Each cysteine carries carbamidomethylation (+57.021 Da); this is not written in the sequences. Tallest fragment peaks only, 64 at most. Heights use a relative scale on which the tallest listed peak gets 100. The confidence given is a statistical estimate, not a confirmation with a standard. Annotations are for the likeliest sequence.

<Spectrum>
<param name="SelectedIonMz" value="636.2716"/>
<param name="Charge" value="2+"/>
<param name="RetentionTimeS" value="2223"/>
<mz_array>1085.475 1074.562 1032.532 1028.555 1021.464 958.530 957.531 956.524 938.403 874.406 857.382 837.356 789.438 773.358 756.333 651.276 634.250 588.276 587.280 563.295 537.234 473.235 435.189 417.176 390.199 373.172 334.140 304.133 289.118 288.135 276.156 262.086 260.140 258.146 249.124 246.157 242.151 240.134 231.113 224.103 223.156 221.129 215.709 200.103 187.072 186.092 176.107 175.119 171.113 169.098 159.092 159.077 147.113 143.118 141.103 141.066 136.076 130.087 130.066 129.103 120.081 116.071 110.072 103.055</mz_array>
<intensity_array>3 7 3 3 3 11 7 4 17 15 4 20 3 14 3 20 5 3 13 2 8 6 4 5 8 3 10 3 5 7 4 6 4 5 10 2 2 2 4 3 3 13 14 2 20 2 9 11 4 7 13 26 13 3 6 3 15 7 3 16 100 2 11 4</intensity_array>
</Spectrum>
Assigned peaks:
y1 147.113
y2 276.156
y3 390.199
y4 537.234
y5 651.276
y6 837.356
y7 938.403
y8 1085.475
b2 187.072
b3 334.140
b4 435.189
y1-18 129.103
y1-17 130.087
y2-18 258.146
y3-17 373.172
y4-64 473.235
y5-64 587.280
y5-17 634.250
y6-64 773.358
y7-64 874.406
b4-18 417.176
a2 159.077
int FT-28 221.129
int FT-18 231.113
int FT 249.124
int TW-28 260.140
int NM(ox) 262.086
int TW 288.135
F immonium 120.081
W immonium 159.092
Best match: DAFTWNM(ox)NEK
Certainty: 99%
Precursor error: -0.1 ppm; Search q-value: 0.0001; Order not shown by the fragments: D1-A2

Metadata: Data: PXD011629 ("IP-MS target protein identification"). The sample: material: SDS-PAGE gel band of immunoprecipitate; treatment: immunoprecipitation with monoclonal antibody; extract: antibody pull-down, in-gel digest. For digestion, trypsin was used. Spectra were acquired by HCD fragmentation.